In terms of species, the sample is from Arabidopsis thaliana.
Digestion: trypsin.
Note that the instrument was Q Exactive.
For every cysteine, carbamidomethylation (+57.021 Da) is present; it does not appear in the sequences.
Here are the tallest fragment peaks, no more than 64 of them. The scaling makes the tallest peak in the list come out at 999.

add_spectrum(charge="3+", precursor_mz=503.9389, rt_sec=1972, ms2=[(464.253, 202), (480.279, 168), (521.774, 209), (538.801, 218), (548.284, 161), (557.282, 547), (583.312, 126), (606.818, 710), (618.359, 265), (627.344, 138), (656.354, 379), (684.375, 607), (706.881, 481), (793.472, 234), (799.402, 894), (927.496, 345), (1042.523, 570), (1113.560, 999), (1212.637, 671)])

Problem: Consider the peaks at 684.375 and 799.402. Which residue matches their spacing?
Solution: The gap comes to 115.027. The residue that fits is aspartate (D), residue mass 115.027.

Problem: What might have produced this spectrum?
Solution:
  PTVVADKDGFFSVK [99%]

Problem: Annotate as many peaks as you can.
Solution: y8 2+ 464.25, y4 480.28, y10-H2O 2+ 548.28, y10 2+ 557.28, b6 583.31, y11 2+ 606.82, y5 627.34, y12 2+ 656.35, y6 684.38, y13 2+ 706.88, y7 799.40, y8 927.50, y9 1042.52, y10 1113.56, y11 1212.64